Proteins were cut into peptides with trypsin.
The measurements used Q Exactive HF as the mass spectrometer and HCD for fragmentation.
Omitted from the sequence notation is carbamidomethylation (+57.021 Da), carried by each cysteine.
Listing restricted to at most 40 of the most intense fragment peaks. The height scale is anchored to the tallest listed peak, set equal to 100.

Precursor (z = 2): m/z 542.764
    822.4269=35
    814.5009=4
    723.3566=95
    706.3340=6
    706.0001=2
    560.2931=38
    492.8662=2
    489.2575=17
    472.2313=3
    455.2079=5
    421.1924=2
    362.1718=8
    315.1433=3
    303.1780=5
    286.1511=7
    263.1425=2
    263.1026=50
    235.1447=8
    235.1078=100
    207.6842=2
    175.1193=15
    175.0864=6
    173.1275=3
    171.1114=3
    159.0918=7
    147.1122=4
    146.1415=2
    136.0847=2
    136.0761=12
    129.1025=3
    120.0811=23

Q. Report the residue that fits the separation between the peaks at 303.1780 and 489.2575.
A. Subtraction gives 186.0795, which matches the residue mass of tryptophan (W) (186.0793).

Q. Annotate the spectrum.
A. {"y1 +R": 175.12, "y2 +Q": 303.18, "y3 +W": 489.26, "y4 +A": 560.29, "y5 +Y": 723.36, "y6 +V": 822.43, "b2 +DF": 263.10, "b3 +V": 362.17, "y2-NH3": 286.15, "y3-NH3": 472.23, "y5-NH3": 706.33, "a2": 235.11, "WQ internal": 315.14, "imm. F": 120.08, "imm. Y": 136.08, "imm. W": 159.09}

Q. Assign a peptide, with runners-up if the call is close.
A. DFVYAWQR - confident, 99%

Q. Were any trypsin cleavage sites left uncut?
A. Missed sites: 0.

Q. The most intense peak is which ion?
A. m/z 235.1078 is due to a2, that is, the first 2 residues (DF), charge 1+, minus CO.

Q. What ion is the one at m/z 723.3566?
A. mz=723.3566; ion=y5; description=the last 5 residues (YAWQR), charge 1+

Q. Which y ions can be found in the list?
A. y1, y2, y3, y4, y5 and y6.